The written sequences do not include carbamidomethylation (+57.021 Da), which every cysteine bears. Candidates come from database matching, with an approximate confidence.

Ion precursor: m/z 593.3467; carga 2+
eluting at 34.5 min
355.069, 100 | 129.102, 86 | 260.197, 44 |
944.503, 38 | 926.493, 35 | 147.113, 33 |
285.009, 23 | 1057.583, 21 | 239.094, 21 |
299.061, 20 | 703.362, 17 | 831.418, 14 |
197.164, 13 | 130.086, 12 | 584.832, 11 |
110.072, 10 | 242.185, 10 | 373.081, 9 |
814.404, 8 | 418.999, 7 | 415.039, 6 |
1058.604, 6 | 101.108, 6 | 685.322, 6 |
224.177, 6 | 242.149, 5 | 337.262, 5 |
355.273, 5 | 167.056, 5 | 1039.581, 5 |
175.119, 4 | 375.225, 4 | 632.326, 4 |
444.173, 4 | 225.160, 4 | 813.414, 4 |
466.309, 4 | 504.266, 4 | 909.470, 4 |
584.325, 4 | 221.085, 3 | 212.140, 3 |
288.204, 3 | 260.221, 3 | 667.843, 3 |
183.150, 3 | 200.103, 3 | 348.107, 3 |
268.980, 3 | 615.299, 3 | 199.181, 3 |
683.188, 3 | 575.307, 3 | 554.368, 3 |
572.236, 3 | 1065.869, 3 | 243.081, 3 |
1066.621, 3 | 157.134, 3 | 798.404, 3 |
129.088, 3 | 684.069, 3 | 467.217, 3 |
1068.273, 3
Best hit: KLLQAQEDIK, secure
Mods: none; Calculated monoisotopic mass: 1184.6765 Da; Matched intensity: 57%; Cleavages seen: 9 of 9; Observed mass: 1184.679 Da; Order not shown by the fragments: none
Peak identities: {"a1": 101.108, "y1-H2O": 129.102, "y1-NH3": 130.086, "y1": 147.113, "internal QA": 200.103, "b2-H2O": 224.177, "b2-NH3": 225.160, "internal LQ": 242.149, "b2": 242.185, "y2": 260.197, "b3-H2O": 337.262, "b3": 355.273, "y3": 375.225, "internal AQED": 444.173, "b4-NH3": 466.309, "y4": 504.266, "b5": 554.368, "precursor-NH3²⁺": 584.832, "y5-NH3": 615.299, "y5": 632.326, "y6": 703.362, "y7-H2O": 813.414, "y7-NH3": 814.404, "y7": 831.418, "b8-NH3": 909.470, "b8": 926.493, "y8": 944.503, "b9": 1039.581, "y9": 1057.583}

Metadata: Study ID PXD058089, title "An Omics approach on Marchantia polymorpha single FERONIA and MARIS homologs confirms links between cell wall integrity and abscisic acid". The biological source of the sample is Marchantia polymorpha. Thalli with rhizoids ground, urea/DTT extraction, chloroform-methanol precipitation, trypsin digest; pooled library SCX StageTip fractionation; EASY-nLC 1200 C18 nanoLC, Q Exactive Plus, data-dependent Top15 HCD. Experimental condition: run type: fraction series; material: thallus with rhizoids; pooled conditions: Tak-1, Tak-2, Mpfer-1, Mpmri-1; extract: strong cation exchange fractionation; fraction: SCX fraction 8. Protein cleavage by trypsin. Data were collected with HCD fragmentation on Q Exactive Plus.